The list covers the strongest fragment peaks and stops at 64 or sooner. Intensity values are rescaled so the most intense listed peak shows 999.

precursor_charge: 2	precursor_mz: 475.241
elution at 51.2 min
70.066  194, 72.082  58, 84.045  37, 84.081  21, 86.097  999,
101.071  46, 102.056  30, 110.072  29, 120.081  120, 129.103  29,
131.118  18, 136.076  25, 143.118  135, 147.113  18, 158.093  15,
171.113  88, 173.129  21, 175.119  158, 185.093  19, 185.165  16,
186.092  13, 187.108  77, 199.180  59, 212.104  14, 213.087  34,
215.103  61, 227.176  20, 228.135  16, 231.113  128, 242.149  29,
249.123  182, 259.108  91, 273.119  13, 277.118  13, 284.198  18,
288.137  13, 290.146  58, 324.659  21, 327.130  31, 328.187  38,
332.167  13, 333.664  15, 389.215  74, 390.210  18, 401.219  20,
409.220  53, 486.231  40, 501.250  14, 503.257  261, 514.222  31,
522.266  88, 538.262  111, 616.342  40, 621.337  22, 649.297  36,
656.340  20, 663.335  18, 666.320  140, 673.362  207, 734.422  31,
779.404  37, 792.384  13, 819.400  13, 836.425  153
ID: EFGLNVDR
Match confidence: 0.99
Modifications: none
Chemical formula: C41H64N12O14
Calculated mass: 948.4665 Da
Explained intensity: 58%
Cleavages seen: 6 of 7
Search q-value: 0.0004
Protein match: Alanine--tRNA ligase (alaS, A0A3G8M7W0)
Location: 117-124
Peak identities:
mz,ion
72.08,immonium V
84.05,immonium E-H2O
86.10,immonium L/I
102.06,a1
120.08,immonium F
158.09,y1-NH3
175.12,y1
187.11,internal VD-CO
215.10,internal VD
228.14,internal LN
249.12,a2
259.11,b2-H2O
273.12,y2-NH3
277.12,b2
290.15,y2
389.22,y3
486.23,y4-NH3
503.26,y4
616.34,y5
656.34,y6-NH3
673.36,y6
Likely interfering peptide: LGLQESFR/2 at m/z 475.26, with b2 171.11, b3 284.20, y3 409.22, y4 538.26, y5 666.32, y6 779.40, y7 836.43

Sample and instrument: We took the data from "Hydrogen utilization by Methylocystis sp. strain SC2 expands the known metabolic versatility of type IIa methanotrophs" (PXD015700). The sample was taken from Methylocystis hydrogenophila. Recorded for this sample: strain: SC2; material: cells. Digestion protease: trypsin. Mass spectrometer used: Q Exactive.